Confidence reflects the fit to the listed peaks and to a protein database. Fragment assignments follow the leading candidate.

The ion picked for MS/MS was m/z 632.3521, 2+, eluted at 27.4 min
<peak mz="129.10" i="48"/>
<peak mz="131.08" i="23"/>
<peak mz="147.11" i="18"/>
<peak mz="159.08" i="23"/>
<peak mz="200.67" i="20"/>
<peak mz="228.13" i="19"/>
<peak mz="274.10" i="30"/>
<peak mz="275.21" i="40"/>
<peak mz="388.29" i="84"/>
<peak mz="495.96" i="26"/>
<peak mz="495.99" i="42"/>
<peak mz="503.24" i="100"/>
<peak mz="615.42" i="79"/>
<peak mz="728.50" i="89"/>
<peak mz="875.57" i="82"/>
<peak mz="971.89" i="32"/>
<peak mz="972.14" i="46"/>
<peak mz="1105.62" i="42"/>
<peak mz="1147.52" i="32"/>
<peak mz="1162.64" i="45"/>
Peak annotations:
y1 +K	147.11
y2 +K	275.21
y3 +L	388.29
y5 +NI	615.42
y6 +I	728.50
y7 +F	875.57
y9 +DD	1105.62
y10 +G	1162.64
b2 +TG	159.08
b3 +D	274.10
y1-H2O	129.10
a2	131.08
int IN	228.13
Putative IDs:
1. TGDDFINILKK 0.99
Molecular formula: C57H94N14O18
Precursor error: +2.1 ppm
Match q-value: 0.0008
Source protein: Annexin (SS50377_10477, V6LZS9)
Position in protein: 211-221
Precursor neutral mass: 1262.690 Da
Order not shown by the fragments: N7-I8

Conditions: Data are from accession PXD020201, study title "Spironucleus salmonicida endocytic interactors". Sample: Spironucleus salmonicida. Sample conditions: extract: native anti-HA co-immunoprecipitation eluate. Protease used: trypsin. Instrument: Orbitrap Fusion Lumos.